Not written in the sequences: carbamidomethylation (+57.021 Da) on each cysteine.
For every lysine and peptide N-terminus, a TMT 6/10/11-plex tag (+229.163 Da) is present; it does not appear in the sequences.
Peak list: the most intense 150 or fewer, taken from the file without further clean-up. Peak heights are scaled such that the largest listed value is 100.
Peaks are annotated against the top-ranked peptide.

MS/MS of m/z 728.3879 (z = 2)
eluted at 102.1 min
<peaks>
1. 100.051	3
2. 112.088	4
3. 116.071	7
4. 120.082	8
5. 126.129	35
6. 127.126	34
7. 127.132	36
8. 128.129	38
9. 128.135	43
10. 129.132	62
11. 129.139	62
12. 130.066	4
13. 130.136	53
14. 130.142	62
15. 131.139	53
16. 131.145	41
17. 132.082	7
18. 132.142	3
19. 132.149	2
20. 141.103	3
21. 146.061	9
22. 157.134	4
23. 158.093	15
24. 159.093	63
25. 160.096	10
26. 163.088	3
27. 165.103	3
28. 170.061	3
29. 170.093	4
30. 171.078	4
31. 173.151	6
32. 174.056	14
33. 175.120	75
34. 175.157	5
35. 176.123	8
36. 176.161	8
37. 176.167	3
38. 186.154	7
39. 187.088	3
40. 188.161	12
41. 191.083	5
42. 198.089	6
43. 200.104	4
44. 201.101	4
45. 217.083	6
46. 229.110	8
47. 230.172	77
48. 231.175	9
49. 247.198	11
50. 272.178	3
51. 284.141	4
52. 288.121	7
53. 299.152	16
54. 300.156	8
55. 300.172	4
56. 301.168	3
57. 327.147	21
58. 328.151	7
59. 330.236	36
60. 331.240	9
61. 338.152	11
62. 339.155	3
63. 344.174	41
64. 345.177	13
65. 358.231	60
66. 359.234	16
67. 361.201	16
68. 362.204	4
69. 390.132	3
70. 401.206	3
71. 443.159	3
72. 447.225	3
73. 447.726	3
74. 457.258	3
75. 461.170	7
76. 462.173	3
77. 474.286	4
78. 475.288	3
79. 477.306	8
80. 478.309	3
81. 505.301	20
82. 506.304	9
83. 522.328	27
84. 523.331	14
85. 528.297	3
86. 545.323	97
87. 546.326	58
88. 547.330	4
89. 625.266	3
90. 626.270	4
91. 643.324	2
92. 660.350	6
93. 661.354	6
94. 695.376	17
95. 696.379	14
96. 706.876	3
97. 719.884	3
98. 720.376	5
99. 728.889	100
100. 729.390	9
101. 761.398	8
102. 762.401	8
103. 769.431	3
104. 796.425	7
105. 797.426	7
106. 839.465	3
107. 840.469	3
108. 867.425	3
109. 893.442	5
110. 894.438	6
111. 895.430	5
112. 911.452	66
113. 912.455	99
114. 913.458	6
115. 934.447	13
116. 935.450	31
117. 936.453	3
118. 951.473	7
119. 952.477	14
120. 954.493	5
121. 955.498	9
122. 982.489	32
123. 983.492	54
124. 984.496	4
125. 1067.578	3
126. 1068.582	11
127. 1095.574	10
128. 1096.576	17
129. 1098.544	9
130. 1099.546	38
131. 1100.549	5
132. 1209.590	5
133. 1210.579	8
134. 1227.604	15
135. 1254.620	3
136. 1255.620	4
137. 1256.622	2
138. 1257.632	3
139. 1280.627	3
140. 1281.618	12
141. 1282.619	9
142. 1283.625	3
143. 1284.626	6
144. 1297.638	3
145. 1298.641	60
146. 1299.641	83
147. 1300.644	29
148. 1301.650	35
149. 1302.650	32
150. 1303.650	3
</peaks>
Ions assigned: {"175.12": "y1 +R", "361.20": "y2 +W", "474.29": "y3 +I", "545.32": "y4 +A", "660.35": "y5 +D", "761.40": "y6 +T", "951.47": "y7 +W[Trp->Kynurenin]", "1098.54": "y8 +F", "358.23": "b1 +Q", "505.30": "b2 +F", "695.38": "b3 +W[Trp->Kynurenin]", "796.43": "b4 +T", "911.45": "b5 +D", "982.49": "b6 +A", "1095.57": "b7 +I", "158.09": "y1-NH3", "344.17": "y2-NH3", "457.26": "y3-NH3", "528.30": "y4-NH3", "643.32": "y5-NH3", "934.45": "y7-NH3", "893.44": "b5-H2O", "330.24": "a1", "477.31": "a2", "954.49": "a6", "1067.58": "a7", "217.08": "internal TD", "272.18": "internal IW-CO", "288.12": "internal TDA", "300.16": "internal DAI", "300.17": "internal IW", "338.15": "internal FW[Trp->Kynurenin]", "401.21": "internal TDAI", "112.09": "immonium R-NH3", "120.08": "immonium F", "159.09": "immonium W", "230.17": "intact tag", "126.13": "reporter", "127.13": "reporter", "127.13": "reporter", "128.13": "reporter", "128.14": "reporter", "129.13": "reporter", "129.14": "reporter", "130.14": "reporter", "130.14": "reporter", "131.14": "reporter", "131.15": "reporter", "132.14": "reporter isotope", "132.15": "reporter isotope", "160.10": "immonium W isotope", "176.12": "y1 isotope", "231.18": "intact tag isotope", "331.24": "a1 isotope", "339.16": "internal FW[Trp->Kynurenin] isotope", "345.18": "y2-NH3 isotope", "359.23": "b1 isotope", "362.20": "y2 isotope", "475.29": "y3 isotope", "478.31": "a2 isotope", "506.30": "b2 isotope", "546.33": "y4 isotope", "547.33": "y4 2nd isotope", "696.38": "b3 isotope", "797.43": "b4 isotope"}
Top candidate: QFW[Trp->Kynurenin]TDAIWR
Estimated confidence: fairly confident
Chemical formula: C66[13C]4H99N16[15N]O17; Calculated monoisotopic mass: 1454.7509 Da; Precursor mass error: +7.1 ppm; Bond coverage: 8 of 8; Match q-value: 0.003; From protein: Iron-sulfur cluster carrier protein (Dhaf_1985, B8FRB0); Position in protein: 136-144; Species: Desulfitobacterium hafniense; Measured neutral mass: 1454.761 Da; Order not fixed by the main ion series: none

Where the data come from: The sample was sourced from Desulfitobacterium hafniense DCB-2. Experimental condition: strain: DCB-2; material: cells; extract: OFF-Gel peptide fraction; fraction: 07. The peptides come from proteins digested with trypsin. Fragmentation by HCD; spectra measured on Orbitrap Fusion Lumos.